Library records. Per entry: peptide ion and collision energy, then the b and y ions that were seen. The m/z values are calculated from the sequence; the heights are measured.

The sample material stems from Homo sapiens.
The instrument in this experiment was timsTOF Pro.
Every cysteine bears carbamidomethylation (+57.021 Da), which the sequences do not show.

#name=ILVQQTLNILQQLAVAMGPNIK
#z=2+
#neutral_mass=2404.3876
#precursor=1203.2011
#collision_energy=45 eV
326.24  359 = b3, 454.30  551 = b4, 471.29  404 = y4, 528.31  999 = y5, 582.36  261 = b5, 659.35  679 = y6
683.41  374 = b6, 730.39  714 = y7, 796.49  197 = b7, 829.46  571 = y8, 900.50  359 = y9, 910.54  423 = b8
1013.58  591 = y10, 1023.62  320 = b9, 1136.70  172 = b10, 1141.64  271 = y11, 1264.76  123 = b11, 1269.70  251 = y12
1382.78  374 = y13, 1392.82  192 = b12, 1676.01  212 = b15

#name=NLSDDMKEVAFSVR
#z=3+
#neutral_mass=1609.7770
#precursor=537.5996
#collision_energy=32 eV
361.22  600 = y3, 508.29  285 = y4, 579.32  999 = y5, 678.39  595 = y6, 692.33  482 = y12^2, 748.87  351 = y13^2
807.44  714 = y7, 935.53  494 = y8, 1066.57  226 = y9

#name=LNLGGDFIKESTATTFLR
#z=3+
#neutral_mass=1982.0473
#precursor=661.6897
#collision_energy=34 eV
228.13  471 = b2, 435.27  479 = y3, 577.31  772 = y10^2, 637.37  430 = y5, 638.33  999 = b12^2, 707.39  447 = y12^2
708.40  715 = y6, 717.36  414 = b7, 764.90  828 = y13^2, 809.45  439 = y7, 821.93  950 = y15^2, 830.44  658 = b8
878.47  528 = y16^2, 896.48  715 = y8, 935.49  820 = y17^2, 958.54  260 = b9, 1025.53  325 = y9, 1153.62  439 = y10
1266.71  300 = y11

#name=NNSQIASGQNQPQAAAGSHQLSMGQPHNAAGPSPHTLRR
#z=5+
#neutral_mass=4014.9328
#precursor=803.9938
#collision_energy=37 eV
444.18  999 = b4, 557.27  566 = b5, 581.83  653 = y11^2, 638.85  787 = y12^2, 772.36  590 = b8, 848.44  354 = y16^2
957.48  574 = y18^2, 1014.46  181 = b10, 1325.16  598 = y26^2

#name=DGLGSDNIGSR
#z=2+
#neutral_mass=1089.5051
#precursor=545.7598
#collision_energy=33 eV
319.17  784 = y3, 432.26  817 = y4, 546.30  774 = y5, 661.33  687 = y6, 748.36  655 = y7, 805.38  999 = y8
918.46  451 = y9

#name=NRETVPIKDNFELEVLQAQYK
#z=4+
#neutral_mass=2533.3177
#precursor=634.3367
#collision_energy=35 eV
310.18  229 = y2, 438.23  355 = y3, 501.24  382 = b4, 509.27  393 = y4, 584.31  431 = b10^2, 600.31  999 = b5
637.33  207 = y5, 657.84  759 = b11^2, 750.41  480 = y6, 810.45  453 = b7, 843.43  420 = b14^2, 849.48  355 = y7
938.54  49 = b8

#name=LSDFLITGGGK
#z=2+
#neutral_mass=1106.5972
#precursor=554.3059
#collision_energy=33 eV
419.22  999 = y5, 463.22  537 = b4, 532.31  702 = y6, 645.39  264 = y7, 792.46  578 = y8, 907.49  702 = y9
994.52  289 = y10

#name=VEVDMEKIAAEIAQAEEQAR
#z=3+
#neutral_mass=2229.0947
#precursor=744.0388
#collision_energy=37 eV
416.20  111 = y7^2, 443.21  851 = b4, 503.26  395 = y4, 632.30  679 = y5, 700.36  876 = y13^2, 703.34  296 = y6
828.93  999 = y15^2, 831.39  247 = b7, 831.40  938 = y7, 902.43  679 = y8, 944.48  703 = b8, 992.98  801 = b18^2
1015.51  247 = b9, 1086.55  691 = b10, 1215.59  987 = b11, 1215.60  271 = y11, 1286.63  481 = y12

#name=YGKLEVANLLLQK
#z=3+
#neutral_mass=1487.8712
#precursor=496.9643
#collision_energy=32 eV
275.17  999 = y2, 349.19  867 = b3, 388.26  829 = y3, 400.26  669 = y7^2, 462.27  782 = b4, 591.31  500 = b5
728.47  952 = y6, 761.42  462 = b7

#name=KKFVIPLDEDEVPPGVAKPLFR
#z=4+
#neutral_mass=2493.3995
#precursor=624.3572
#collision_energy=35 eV
492.80  925 = y9^2, 532.32  999 = y4, 541.33  901 = y10^2, 616.42  663 = b5, 660.42  426 = y5, 731.46  786 = y6
887.55  352 = y8, 984.60  450 = y9, 1081.65  401 = y10

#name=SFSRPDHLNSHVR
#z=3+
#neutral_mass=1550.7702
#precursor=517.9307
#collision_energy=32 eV
363.21  447 = y6^2, 411.25  331 = y3, 498.28  437 = y4, 527.76  110 = b9^2, 612.32  758 = y5, 659.34  442 = y11^2
690.32  999 = b6, 725.41  271 = y6, 827.38  477 = b7, 862.46  246 = y7, 1074.54  216 = y9

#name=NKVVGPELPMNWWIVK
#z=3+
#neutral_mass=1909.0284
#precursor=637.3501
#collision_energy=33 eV
441.28  580 = b4, 537.28  931 = y8^2, 724.40  999 = b7, 837.48  802 = b8, 845.47  478 = y6, 976.51  273 = y7
1073.56  384 = y8

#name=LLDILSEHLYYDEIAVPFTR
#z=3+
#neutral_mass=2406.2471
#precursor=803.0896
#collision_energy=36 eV
260.65  419 = y4^2, 276.17  226 = y2, 342.20  373 = b3, 455.29  451 = b4, 517.80  262 = b9^2, 520.29  999 = y4
599.33  378 = b10^2, 619.36  465 = y5, 690.39  534 = y6, 738.37  354 = b12^2, 802.90  561 = b13^2, 803.48  198 = y7
812.41  488 = y13^2, 859.44  400 = b14^2, 894.96  46 = b15^2, 920.45  447 = y15^2, 921.50  341 = b8, 932.52  184 = y8
976.99  410 = y16^2, 1033.53  649 = y17^2, 1034.59  267 = b9, 1047.55  272 = y9, 1091.05  511 = y18^2, 1197.65  203 = b10
1210.61  198 = y10, 1360.71  534 = b11

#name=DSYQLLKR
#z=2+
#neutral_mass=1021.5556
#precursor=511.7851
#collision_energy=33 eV
416.30  531 = y3, 529.38  677 = y4, 607.27  250 = b5, 657.44  728 = y5, 720.36  999 = b6, 820.50  833 = y6